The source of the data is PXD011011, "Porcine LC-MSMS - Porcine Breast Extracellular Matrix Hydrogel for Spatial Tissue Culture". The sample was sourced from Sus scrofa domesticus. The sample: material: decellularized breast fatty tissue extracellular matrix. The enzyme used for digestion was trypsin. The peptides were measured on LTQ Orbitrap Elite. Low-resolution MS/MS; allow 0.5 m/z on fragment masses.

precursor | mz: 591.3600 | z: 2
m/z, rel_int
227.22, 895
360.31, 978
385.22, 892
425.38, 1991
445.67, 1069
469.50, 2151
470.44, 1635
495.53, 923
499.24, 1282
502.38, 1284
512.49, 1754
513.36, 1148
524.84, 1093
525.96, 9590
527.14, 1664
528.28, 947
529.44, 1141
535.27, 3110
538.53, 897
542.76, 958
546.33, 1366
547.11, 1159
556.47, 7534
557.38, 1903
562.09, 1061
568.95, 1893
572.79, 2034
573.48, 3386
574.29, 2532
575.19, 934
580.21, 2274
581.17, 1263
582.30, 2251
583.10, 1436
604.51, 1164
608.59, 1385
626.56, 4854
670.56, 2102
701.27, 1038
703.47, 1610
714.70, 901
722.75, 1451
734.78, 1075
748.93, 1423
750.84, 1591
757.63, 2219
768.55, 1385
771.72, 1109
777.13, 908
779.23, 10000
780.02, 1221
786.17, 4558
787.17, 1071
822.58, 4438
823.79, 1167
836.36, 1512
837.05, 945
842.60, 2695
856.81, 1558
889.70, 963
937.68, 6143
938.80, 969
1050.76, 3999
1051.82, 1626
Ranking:
1) LLVVSNPVDIL, probability 0.35
2) IIVVSNPVDIL, probability 0.35
3) LIVVSNPVDIL, probability 0.30
Neutral mass: 1180.705 Da
Matched peaks (best match): 360.31 [y3]; 556.47 [y5]; 670.56 [y6]; 757.63 [y7]; 227.22 [b2]; 425.38 [b4]; 512.49 [b5]; 626.56 [b6]; 822.58 [b8]; 937.68 [b9]; 1050.76 [b10]; 608.59 [b6-H2O]; 557.38 [y5 iso1]; 938.80 [b9 iso1]; 1051.82 [b10 iso1]